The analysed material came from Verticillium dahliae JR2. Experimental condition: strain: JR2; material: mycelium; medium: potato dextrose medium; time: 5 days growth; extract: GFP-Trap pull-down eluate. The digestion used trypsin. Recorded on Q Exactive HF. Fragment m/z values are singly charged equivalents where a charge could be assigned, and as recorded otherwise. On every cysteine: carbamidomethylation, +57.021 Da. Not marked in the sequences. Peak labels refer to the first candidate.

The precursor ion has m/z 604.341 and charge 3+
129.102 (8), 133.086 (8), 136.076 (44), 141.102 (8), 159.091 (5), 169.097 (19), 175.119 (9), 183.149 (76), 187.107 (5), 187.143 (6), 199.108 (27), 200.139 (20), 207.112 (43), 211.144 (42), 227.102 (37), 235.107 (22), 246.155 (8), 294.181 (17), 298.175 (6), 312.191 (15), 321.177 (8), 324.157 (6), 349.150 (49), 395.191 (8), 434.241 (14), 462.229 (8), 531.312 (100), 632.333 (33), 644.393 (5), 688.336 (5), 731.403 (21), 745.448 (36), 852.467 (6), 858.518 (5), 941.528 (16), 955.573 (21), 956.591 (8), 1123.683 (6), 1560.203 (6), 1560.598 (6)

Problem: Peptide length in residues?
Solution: It has 17 residues.

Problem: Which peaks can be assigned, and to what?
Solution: 321.177 y3 +SSK, 531.312 y5 +PL, 644.393 y6 +I, 745.448 y7 +T, 858.518 y8 +I, 955.573 y9 +P, 1123.683 y11 +PA, 235.107 b2 +AY, 349.150 b3 +N, 462.229 b4 +I, 688.336 b6 +PE, 129.102 y1-H2O, 207.112 a2, 434.241 a4, 141.102 internal PA-CO, 169.097 internal PA, 183.149 internal IP-CO, 199.108 internal PE-CO, 211.144 internal IP, 227.102 internal PE, 294.181 internal PIT-H2O, 298.175 internal PLS, 312.191 internal PIT, 324.157 internal PEP, 395.191 internal PEPA, 136.076 immonium Y

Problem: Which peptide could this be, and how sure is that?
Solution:
* AYNIPEPAPITIPLSSK	90%

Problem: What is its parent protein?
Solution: SH3 domain-containing protein (BJF96_g8569, A0AA44WAW2), residues 139 to 155; the same sequence is also encoded elsewhere (other genes: 1).